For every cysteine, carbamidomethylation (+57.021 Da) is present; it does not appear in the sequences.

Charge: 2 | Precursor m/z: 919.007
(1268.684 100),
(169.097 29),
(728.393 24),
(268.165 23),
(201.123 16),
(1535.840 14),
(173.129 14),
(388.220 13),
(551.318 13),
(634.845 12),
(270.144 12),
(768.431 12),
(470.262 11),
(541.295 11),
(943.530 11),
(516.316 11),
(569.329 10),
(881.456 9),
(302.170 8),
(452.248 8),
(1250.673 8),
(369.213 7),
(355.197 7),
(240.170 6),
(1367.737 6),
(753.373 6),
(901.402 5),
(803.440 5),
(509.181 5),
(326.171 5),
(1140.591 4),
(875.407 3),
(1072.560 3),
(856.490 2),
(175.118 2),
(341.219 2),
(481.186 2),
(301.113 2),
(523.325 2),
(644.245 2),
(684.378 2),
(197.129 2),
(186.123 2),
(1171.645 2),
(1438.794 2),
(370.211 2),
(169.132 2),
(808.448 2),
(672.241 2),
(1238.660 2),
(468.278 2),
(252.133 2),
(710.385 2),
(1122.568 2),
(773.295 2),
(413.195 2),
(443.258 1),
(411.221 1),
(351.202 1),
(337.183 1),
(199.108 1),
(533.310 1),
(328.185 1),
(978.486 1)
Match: SLTPAVPVESKPDKPSGK, probability 0.99
Modifications: none | Chemical formula: C81H137N21O27 | Intensity explained: 83% | Protein match: Calpastatin (CAST, P20810) | Residues: 133-150 | Organism: Homo sapiens | Precursor neutral mass: 1835.999 Da
Annotation: internal PA 169.097 | internal VP-CO 169.132 | a2+ 173.129 | y2-H2O+ 186.123 | internal VP 197.129 | internal TP 199.108 | b2+ 201.123 | internal TPA-H2O 252.133 | internal PAV 268.165 | internal TPA 270.144 | b3+ 302.170 | internal PVE 326.171 | internal TPAV 369.213 | y4-H2O+ 370.211 | y4+ 388.220 | b5-H2O+ 452.248 | b5+ 470.262 | y5+ 516.316 | internal PVESK 541.295 | b6-H2O+ 551.318 | b6+ 569.329 | y12++ 634.845 | y13++ 684.378 | y7-H2O+ 710.385 | y7+ 728.393 | y15++ 768.431 | b16-H2O++ 808.448 | y8+ 856.490 | y9+ 943.530 | y10+ 1072.560 | y11+ 1171.645 | y12-H2O+ 1250.673 | y12+ 1268.684 | y13+ 1367.737 | y14+ 1438.794 | y15+ 1535.840

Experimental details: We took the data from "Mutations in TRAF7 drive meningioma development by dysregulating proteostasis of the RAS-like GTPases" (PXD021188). The sample material stems from Homo sapiens. The study asks how loss of the E3 ubiquitin ligase TRAF7, mutated in meningioma, rewires the proteome of primary meningeal cells. These shotgun proteome runs likely compare TRAF7 knockdown (shTRAF7) with GFP control knockdown (shGFP), in triplicate. Tryptic digests of meningeal cells; about 3 µg peptides on an Ultimate 3000 RSLCnano with in-house C18 column and 140 min gradient, coupled to a Q Exactive HF; data-dependent top-16 acquisition, positive mode, HCD. Conditions of this sample: material: primary meningeal cells; extract: tryptic digest, total proteome. Enzyme: trypsin. The measurements were made on Q Exactive HF.